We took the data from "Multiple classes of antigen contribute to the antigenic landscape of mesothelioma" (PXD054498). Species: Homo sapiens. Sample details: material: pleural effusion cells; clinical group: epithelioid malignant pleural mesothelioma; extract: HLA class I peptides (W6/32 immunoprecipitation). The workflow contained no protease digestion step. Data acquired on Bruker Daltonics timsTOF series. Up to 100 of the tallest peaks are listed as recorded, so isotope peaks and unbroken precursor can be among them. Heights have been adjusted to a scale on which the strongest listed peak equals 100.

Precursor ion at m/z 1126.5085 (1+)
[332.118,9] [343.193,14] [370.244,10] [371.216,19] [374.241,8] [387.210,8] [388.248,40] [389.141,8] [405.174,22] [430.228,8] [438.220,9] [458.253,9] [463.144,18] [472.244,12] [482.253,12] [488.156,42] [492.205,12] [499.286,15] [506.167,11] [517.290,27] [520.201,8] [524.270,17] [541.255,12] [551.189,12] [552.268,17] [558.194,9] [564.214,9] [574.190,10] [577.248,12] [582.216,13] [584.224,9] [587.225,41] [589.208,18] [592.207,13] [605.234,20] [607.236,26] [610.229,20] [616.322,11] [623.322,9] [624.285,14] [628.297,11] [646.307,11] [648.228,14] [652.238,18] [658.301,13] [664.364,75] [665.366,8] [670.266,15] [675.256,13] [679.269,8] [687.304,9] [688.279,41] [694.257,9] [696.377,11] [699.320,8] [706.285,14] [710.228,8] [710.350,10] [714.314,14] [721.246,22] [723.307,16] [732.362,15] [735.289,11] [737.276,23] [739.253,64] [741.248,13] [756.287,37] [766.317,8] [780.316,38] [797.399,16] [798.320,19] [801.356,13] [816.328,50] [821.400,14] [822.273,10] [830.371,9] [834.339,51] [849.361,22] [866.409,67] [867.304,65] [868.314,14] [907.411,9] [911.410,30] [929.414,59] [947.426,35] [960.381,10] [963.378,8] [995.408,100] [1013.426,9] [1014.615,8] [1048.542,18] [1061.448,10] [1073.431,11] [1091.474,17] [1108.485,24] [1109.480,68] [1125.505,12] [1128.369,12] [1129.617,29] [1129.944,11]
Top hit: MESDFEQKL (0.99)
Calculated monoisotopic mass: 1125.5012 Da
Intensity explained: 36%
Cleavages seen: 6 of 8
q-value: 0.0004
From protein: Protein diaphanous homolog 1 (DIAPH1, O60610)
Residues: 505-513
Organism: Homo sapiens
Assignments: 370.244 [y3-H2O]; 388.248 [y3]; 405.174 [int FEQ]; 463.144 [b4]; 499.286 [y4-H2O]; 517.290 [y4]; 520.201 [int DFEQ]; 582.216 [a5]; 592.207 [b5-H2O]; 610.229 [b5]; 664.364 [y5]; 665.366 [y5 M+1]; 721.246 [b6-H2O]; 739.253 [b6]; 849.361 [y7-NH3]; 866.409 [y7]; 867.304 [b7]; 868.314 [b7 M+1]; 995.408 [b8]; 1108.485 [prec-H2O]; 1109.480 [prec-NH3]